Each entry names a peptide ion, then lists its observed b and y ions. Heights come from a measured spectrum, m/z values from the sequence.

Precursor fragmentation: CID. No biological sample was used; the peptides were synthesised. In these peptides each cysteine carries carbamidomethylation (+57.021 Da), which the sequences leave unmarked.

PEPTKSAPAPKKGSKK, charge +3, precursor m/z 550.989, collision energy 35
[210.134 1] y4++
[227.103 109] b2+
[274.182 1] y5++
[275.208 2] y2+
[320.669 1] b6++
[324.155 2] b3+
[356.187 3] b7++
[362.240 2] y3+
[386.756 20] y7++
[404.714 3] b8++
[419.261 20] y4+
[422.274 6] y8++
[425.203 3] b4+
[440.232 16] b9++
[470.801 41] y9++
[506.319 30] y10++
[547.356 1] y5+
[613.883 39] y12++
[640.330 108] b6+
[645.364 12] b13++
[664.406 22] y13++
[675.451 9] y6+
[688.880 12] b14++
[711.367 9] b7+
[712.933 999] y14++
[752.928 162] b15++
[772.504 22] y7+
[777.454 22] y15++
[843.541 2] y8+
[879.457 17] b9+
[940.594 18] y9+
[1011.631 3] y10+
[1098.663 4] y11+
[1232.700 1] b12+

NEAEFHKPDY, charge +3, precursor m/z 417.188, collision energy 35
[182.081 317] y1+
[244.093 149] b2+
[297.108 11] y2+
[315.130 23] b3+
[330.161 29] y5++
[364.654 36] b6++
[394.161 122] y3+
[403.695 355] y6++
[444.173 23] b4+
[468.217 368] y7++
[477.227 9] b8++
[503.735 999] y8++
[522.256 30] y4+
[534.741 748] b9++
[568.256 159] y9++
[591.241 226] b5+
[659.315 19] y5+
[728.300 8] b6+
[806.383 5] y6+
[1068.474 1] b9+

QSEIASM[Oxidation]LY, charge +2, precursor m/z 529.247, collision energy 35
[182.081 297] y1+
[295.165 444] y2+
[345.140 313] b3+
[442.201 155] y3+
[458.225 248] b4+
[763.329 999] b7+
[842.396 25] y7+
[876.413 357] b8+

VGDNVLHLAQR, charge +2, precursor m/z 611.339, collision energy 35
[175.119 15] y1+
[272.124 19] b3+
[303.178 84] y2+
[312.682 39] y5++
[368.193 14] b7++
[369.224 77] y6++
[374.215 344] y3+
[386.167 121] b4+
[418.759 18] y7++
[460.253 2] b9++
[475.780 429] y8++
[485.235 150] b5+
[487.299 464] y4+
[533.294 173] y9++
[561.804 324] y10++
[598.320 103] b6+
[624.358 959] y5+
[735.378 284] b7+
[737.442 999] y6+
[836.510 115] y7+
[848.462 240] b8+
[919.500 102] b9+
[950.553 30] y8+
[1047.558 86] b10+
[1065.580 24] y9+
[1122.601 8] y10+

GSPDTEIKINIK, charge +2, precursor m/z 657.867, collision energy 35
[242.114 4] b3+
[260.197 9] y2+
[357.140 9] b4+
[364.755 3] y6++
[374.240 38] y3+
[429.276 3] y7++
[458.188 10] b5+
[471.251 1] b9++
[479.800 92] y8++
[487.324 70] y4+
[528.272 6] b10++
[537.314 6] y9++
[585.840 999] y10++
[587.231 24] b6+
[615.419 71] y5+
[629.356 31] y11++
[700.315 29] b7+
[728.503 93] y6+
[828.410 9] b8+
[857.545 58] y7+
[941.494 49] b9+
[958.593 52] y8+
[1055.537 28] b10+
[1073.620 23] y9+
[1168.621 57] b11+
[1170.673 30] y10+

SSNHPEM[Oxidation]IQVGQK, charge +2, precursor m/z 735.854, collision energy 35
[275.171 12] y2+
[289.114 3] b3+
[326.638 1] b6++
[332.193 145] y3+
[400.156 6] b7++
[410.223 13] y7++
[426.173 326] b4+
[431.261 124] y4+
[456.698 13] b8++
[520.727 40] b9++
[523.226 81] b5+
[523.271 81] y9++
[559.320 116] y5+
[570.261 34] b10++
[591.800 256] y10++
[598.772 23] b11++
[648.822 137] y11++
[652.269 56] b6+
[662.801 29] b12++
[672.404 71] y6+
[692.338 39] y12++
[799.304 45] b7+
[819.439 56] y7+
[912.388 112] b8+
[948.482 58] y8+
[1040.447 155] b9+
[1045.535 999] y9+
[1139.515 186] b10+
[1182.594 19] y10+
[1196.536 54] b11+
[1296.636 3] y11+
[1324.595 61] b12+

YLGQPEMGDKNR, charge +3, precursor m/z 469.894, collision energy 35
[145.085 1] y2++
[175.119 4] y1+
[209.132 3] y3++
[277.155 139] b2+
[289.162 2] y2+
[295.156 3] y5++
[334.176 11] b3+
[360.677 28] y6++
[417.257 15] y3+
[425.198 6] y7++
[462.235 25] b4+
[473.724 24] y8++
[532.284 5] y4+
[537.753 16] y9++
[566.264 999] y10++
[589.305 14] y5+
[617.282 3] b11++
[622.806 67] y11++
[688.330 6] b6+
[720.346 16] y6+
[819.371 1] b7+
[849.388 4] y7+
[876.392 1] b8+
[946.441 9] y8+
[991.419 1] b9+

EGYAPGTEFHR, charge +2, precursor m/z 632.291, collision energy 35
[187.071 10] b2+
[312.178 20] y2+
[345.172 4] y5++
[350.135 132] b3+
[373.683 22] y6++
[421.172 97] b4+
[422.209 363] y7++
[457.728 112] y8++
[459.246 54] y3+
[518.225 40] b5+
[539.259 61] y9++
[545.235 13] b10++
[567.770 57] y10++
[575.246 32] b6+
[588.289 93] y4+
[676.294 7] b7+
[689.337 25] y5+
[746.358 70] y6+
[805.336 13] b8+
[843.411 999] y7+
[914.448 80] y8+
[952.405 14] b9+
[1077.511 3] y9+
[1089.464 24] b10+
[1134.533 5] y10+